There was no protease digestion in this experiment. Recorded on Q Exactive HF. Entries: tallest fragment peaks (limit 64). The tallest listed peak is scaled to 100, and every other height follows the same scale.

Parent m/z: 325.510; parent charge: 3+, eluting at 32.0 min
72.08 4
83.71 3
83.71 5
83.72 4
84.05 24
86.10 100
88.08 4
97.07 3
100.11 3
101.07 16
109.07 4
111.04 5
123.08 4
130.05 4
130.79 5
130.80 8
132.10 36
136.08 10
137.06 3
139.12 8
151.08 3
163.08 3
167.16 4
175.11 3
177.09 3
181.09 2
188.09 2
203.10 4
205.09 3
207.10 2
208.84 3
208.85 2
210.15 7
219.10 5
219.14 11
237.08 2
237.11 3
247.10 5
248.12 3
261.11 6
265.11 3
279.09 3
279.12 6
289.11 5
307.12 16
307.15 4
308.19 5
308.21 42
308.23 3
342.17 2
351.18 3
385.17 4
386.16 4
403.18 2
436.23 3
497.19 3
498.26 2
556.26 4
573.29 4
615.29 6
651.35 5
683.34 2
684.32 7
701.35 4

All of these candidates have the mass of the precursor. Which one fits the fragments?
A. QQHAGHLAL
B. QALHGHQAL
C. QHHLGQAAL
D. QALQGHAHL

Answer: C
Ion types: b and y; matched: 1 for A, 1 for B, 5 for C and 2 for D.

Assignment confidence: secure
Peak labels:
mz,ion
84.05,imm. Q-NH3
86.10,imm. L/I
101.07,a1
132.10,y1
248.12,b2-H2O
342.17,b6-H2O^2+
351.18,b6^2+
385.17,b3-H2O
386.16,b3-NH3
403.18,b3
436.23,int(HLGQ)
498.26,b4-H2O
556.26,b5-NH3
573.29,b5
683.34,b6-H2O
684.32,b6-NH3
701.35,b6